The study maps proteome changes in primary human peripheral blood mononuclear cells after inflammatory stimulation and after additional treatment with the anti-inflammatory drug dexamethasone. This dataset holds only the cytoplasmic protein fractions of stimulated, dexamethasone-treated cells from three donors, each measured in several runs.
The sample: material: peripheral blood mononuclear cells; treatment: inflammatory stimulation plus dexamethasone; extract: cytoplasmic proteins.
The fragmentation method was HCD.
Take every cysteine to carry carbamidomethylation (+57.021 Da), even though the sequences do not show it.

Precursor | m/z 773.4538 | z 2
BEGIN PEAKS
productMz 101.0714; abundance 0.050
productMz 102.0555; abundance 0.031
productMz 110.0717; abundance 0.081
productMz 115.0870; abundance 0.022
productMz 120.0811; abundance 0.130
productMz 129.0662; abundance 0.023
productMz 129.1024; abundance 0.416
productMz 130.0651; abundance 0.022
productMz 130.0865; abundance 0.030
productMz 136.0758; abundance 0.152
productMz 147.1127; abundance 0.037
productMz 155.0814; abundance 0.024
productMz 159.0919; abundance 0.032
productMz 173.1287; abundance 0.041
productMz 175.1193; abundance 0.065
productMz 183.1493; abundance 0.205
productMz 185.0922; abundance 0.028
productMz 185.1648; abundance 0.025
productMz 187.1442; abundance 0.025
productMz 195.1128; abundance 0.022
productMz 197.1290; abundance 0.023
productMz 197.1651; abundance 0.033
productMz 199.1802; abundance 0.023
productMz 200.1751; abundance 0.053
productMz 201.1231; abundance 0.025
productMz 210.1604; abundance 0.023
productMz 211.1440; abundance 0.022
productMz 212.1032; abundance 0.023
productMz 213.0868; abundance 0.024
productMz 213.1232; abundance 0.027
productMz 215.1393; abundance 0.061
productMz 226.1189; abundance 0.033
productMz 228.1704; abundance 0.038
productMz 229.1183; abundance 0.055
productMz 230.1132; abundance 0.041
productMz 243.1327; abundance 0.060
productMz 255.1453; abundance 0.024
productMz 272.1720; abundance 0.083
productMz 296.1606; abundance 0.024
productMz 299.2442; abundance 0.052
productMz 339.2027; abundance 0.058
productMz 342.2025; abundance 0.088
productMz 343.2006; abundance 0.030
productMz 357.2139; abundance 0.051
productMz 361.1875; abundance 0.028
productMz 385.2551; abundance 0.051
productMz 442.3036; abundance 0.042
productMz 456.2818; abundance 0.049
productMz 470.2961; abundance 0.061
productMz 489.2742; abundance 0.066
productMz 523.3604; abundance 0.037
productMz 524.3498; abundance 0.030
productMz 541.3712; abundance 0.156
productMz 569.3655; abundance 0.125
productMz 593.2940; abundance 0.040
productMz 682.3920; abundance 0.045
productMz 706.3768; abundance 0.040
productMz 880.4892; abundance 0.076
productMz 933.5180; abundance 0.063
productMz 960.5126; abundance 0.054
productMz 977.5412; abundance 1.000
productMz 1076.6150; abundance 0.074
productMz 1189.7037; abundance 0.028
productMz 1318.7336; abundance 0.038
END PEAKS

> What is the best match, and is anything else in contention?
KVELVPPTPAEIPR (prob. 0.99)

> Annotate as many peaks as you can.
175.1193 y1, 272.1720 y2, 385.2551 y3, 682.3920 y6, 880.4892 y8, 977.5412 y9, 489.2742 y9²⁺, 1076.6150 y10, 1189.7037 y11, 1318.7336 y12, 228.1704 b2, 357.2139 b3, 470.2961 b4, 569.3655 b5, 255.1453 y2-NH3, 960.5126 y9-NH3, 210.1604 b2-H2O, 211.1440 b2-NH3, 339.2027 b3-H2O, 200.1751 a2, 442.3036 a4, 541.3712 a5, 195.1128 int(PP), 197.1290 int(VP), 201.1231 int(VE-CO), 215.1393 int(EL-CO), 229.1183 int(VE), 243.1327 int(EL), 296.1606 int(PPT), 342.2025 int(VEL), 593.2940 int(PPTPAE), 102.0555 imm E

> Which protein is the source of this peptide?
ATP synthase F(0) complex subunit g, mitochondrial (ATP5MG, O75964), residues 35 to 48.

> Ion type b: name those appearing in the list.
b2, b3, b4 and b5.

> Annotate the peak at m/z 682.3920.
m/z 682.3920 is due to y6, that is, the last 6 residues (PAEIPR), charge 1+.

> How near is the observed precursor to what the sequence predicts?
Error +0.3 ppm vs. calculated m/z 773.4536.